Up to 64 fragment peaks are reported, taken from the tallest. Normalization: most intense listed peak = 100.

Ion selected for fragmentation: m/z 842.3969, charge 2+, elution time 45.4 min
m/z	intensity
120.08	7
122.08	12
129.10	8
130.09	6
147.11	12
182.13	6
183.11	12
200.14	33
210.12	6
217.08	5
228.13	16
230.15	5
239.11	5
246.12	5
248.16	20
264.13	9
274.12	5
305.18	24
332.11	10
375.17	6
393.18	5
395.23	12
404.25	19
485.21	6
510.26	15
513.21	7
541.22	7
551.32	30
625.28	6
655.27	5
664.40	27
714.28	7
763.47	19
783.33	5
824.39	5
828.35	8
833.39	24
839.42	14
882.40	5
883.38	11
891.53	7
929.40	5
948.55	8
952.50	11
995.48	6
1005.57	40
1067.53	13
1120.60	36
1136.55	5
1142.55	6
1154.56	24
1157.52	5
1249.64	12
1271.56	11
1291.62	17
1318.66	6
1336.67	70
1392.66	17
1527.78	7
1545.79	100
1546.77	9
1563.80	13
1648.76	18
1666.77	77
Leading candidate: QYTHSDITLDDFTK [secure]
Formula: C74H110N18O27 | Explained intensity: 29% | Bond coverage: 11 of 13 | Taxon: Staphylococcus aureus | Observed mass: 1682.779 Da
Identified fragments: 1154.56: y10, 833.39: precursor-H2O(2+), 248.16: y2, 1291.62: y11, 1392.66: y12, 510.26: y4, 839.42: y7, 1067.53: y9, 395.23: y3, 147.11: y1, 1271.56: b11-H2O, 952.50: y8, 264.13: a2, 828.35: b7-NH3, 129.10: y1-H2O, 513.21: b4-NH3, 120.08: Imm-F, 714.28: b6-H2O, 375.17: b3-H2O, 625.28: y5, 130.09: y1-NH3, 230.15: y2-H2O, 1157.52: b10-NH3, 929.40: b8-NH3, 393.18: b3, 1136.55: y10-H2O, 274.12: b2-H2O

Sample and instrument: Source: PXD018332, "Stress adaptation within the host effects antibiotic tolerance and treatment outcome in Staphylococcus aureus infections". Source species: Staphylococcus aureus. Cleavage enzyme: trypsin. Instrument: Q Exactive.